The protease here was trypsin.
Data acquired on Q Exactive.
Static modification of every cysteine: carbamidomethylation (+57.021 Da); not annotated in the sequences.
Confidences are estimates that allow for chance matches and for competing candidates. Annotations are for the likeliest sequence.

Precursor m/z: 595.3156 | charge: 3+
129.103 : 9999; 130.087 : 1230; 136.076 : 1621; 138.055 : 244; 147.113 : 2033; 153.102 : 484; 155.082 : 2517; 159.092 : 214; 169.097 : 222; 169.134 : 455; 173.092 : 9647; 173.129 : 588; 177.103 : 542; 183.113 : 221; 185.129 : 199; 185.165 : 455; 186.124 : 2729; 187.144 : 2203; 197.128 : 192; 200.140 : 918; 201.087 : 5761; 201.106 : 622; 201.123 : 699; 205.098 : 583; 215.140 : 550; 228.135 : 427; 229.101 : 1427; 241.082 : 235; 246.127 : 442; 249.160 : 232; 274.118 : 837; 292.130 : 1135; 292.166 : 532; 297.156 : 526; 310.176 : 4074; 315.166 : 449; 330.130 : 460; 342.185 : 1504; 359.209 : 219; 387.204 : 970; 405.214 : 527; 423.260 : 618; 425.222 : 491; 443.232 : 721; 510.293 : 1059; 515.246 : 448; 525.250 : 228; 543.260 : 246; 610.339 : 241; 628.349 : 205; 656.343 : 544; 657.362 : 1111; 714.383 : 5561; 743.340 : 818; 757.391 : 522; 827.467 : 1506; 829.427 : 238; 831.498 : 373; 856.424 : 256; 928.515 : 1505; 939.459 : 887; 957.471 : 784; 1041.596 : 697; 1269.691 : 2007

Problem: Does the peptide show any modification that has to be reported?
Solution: Nope.

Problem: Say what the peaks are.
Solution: 129.103 is y1-H2O+; 130.087 is y1-NH3+; 136.076 is immonium Y; 147.113 is y1+; 173.092 is a2+; 173.129 is int. SI-CO; 177.103 is int. GF-CO; 183.113 is int. SI-H2O; 186.124 is int. GK; 187.144 is int. LT-CO; 197.128 is int. LT-H2O; 201.087 is b2+; 201.106 is int. PM-CO; 201.123 is int. SI; 205.098 is int. GF; 215.140 is int. LT; 229.101 is int. PM; 274.118 is int. GFS-H2O; 292.130 is int. GFS; 292.166 is y2-H2O+; 297.156 is int. EGK-H2O; 310.176 is y2+; 315.166 is int. EGK; 330.130 is b3+; 342.185 is int. PML; 405.214 is int. IGFS; 423.260 is y3+; 443.232 is int. PMLT; 510.293 is y4+; 515.246 is b5+; 657.362 is y5+; 714.383 is y6+; 743.340 is b7+; 827.467 is y7+; 856.424 is b8+; 928.515 is y8+; 939.459 is b9-H2O+; 957.471 is b9+; 1041.596 is y9+; 1269.691 is y11+

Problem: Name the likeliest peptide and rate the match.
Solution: AEEGKPMLTIGFSIYK (0.99)

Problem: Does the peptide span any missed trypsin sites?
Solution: None.

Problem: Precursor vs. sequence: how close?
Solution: Computed m/z 595.3148, giving +1.3 ppm error.

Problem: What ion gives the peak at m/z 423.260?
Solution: m/z 423.260 is due to y3+, that is, the last 3 residues (IYK), charge 1+.

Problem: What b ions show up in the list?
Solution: b2, b3, b5, b7, b8 and b9.